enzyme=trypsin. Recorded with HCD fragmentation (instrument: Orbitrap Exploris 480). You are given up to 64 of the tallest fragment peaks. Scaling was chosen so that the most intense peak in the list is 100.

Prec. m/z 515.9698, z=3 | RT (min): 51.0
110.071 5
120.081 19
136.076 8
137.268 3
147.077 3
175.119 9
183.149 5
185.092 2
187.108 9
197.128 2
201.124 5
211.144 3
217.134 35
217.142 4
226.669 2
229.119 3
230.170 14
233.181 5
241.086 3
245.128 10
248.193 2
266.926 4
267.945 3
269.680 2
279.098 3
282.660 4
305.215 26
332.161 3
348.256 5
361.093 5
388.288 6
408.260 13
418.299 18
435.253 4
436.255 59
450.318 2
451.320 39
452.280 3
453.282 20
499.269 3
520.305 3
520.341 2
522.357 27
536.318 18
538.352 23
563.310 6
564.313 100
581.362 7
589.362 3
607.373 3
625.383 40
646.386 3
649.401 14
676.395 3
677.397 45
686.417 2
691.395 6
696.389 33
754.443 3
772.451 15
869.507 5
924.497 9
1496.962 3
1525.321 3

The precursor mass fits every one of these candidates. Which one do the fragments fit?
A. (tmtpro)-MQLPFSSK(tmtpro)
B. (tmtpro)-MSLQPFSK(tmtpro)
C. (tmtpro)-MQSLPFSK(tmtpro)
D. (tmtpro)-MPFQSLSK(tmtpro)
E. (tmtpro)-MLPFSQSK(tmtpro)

A fits best.

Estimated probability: 0.99
Fragment matches: immonium F 120.081; int LP-CO 183.149; int LP 211.144; int PF-CO 217.134; int PF 245.128; y2²⁺ 269.680; tag ion 305.215; int PFS 332.161; a1 408.260; y5²⁺ 435.253; b1 436.255; y1 451.320; y2-H2O 520.341; a2 536.318; y2 538.352; b2 564.313; y3-H2O 607.373; y3 625.383; a3 649.401; b3 677.397; y4-H2O 754.443; y4 772.451; y5 869.507